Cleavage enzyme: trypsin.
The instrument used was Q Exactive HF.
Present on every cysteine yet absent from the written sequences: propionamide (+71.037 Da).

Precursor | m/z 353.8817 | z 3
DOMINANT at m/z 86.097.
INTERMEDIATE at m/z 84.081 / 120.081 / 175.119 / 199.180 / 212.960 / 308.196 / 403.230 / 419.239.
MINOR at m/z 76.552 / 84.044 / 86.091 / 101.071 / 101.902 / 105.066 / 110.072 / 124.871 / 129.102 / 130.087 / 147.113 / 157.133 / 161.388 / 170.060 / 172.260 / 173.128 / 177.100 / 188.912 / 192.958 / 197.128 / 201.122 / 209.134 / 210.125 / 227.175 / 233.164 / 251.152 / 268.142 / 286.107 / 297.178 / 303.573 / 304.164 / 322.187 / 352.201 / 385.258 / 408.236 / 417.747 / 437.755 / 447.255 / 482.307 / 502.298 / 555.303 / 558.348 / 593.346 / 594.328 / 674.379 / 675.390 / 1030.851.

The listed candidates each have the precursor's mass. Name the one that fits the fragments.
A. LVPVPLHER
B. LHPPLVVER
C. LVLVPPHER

B = LHPPLVVER. b and y ions matched in the spectrum: 2 for A, 7 for B and 2 for C.

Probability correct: 99%
Identified fragments: y1 +R = 175.119, y2 +E = 304.164, y3 +V = 403.230, y4 +V = 502.298, y5(2+) +L = 308.196, b2 +LH = 251.152, b5 +PPL = 558.348, immonium E-H2O = 84.044, immonium L/I = 86.097, immonium H = 110.072